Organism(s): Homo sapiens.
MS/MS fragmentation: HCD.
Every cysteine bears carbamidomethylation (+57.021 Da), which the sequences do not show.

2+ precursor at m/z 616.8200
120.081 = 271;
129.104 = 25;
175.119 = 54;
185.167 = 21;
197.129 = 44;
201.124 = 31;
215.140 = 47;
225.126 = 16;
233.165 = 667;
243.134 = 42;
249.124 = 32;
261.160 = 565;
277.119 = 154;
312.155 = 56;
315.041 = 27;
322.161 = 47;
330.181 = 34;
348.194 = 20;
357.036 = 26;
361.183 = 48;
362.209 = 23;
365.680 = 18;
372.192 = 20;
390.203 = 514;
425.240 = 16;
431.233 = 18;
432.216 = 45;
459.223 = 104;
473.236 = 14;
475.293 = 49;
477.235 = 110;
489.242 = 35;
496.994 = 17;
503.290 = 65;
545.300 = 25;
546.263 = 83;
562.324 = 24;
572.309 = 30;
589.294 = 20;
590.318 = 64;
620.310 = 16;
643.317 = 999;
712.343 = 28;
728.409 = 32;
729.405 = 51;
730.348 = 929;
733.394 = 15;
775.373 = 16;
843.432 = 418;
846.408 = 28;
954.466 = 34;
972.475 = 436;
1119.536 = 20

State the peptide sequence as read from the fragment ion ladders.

Since the precursor at m/z 616.8200 has charge 2+, its neutral mass is 1231.625 Da.

y series from the C-terminal end, starting value H2O + H+ (19.018):
y1 175.119: +156.101 = R
y? 361.183: +186.064 = a gap that could be W, or A + D, or E + G
y? 432.216: +71.033 = A
y? 489.242: +57.026 = G
y? 546.263: +57.021 = G
y? 643.317: +97.054 = P
y? 730.348: +87.031 = S
y? 843.432: +113.084 = L/I
y? 972.475: +129.043 = E
y? 1119.536: +147.061 = F
Difference between MH+ and the last y ion: 113.10 = L/I

Stepping through the b ions from the N-terminus, beginning from a proton (1.007):
b2 261.160: +260.153 = a gap that could be F + L/I
b3 390.203: +129.043 = E
b4 503.290: +113.087 = L/I
b5 590.318: +87.028 = S

Together the steps give LFELSPGGA[186.064]R, with each open stretch written as its mass. Mass does not tell L from I, so L stands for either.

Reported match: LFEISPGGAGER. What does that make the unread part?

Gap 186.064 -> GE (186.064)
Calculated mass 1231.620 Da; observed 1231.625 Da.

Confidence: 99%
Annotation: y(7) 643.317 | y(8) 730.348 | a(2) 233.165 | b(2) 261.160 | b(3) 390.203 | y(10) 972.475 | y(9) 843.432 | Imm-F 120.081 | int FE 277.119 | int FEIS 477.235 | y(6) 546.263 | b(4) 503.290 | b(5) 590.318 | y(1) 175.119 | a(4) 475.293 | y(3) 361.183 | int EI-CO 215.140 | y(7)²⁺ 322.161 | y(4) 432.216 | int EI 243.134 | y(5) 489.242 | y(10)-H2O 954.466 | int FE-CO 249.124 | int IS 201.124 | b(5)-H2O 572.309 | y(8)-H2O 712.343 | a(5) 562.324 | a(3) 362.209 | b(3)-H2O 372.192 | y(11) 1119.536 | y(8)²⁺ 365.680 | int EI-H2O 225.126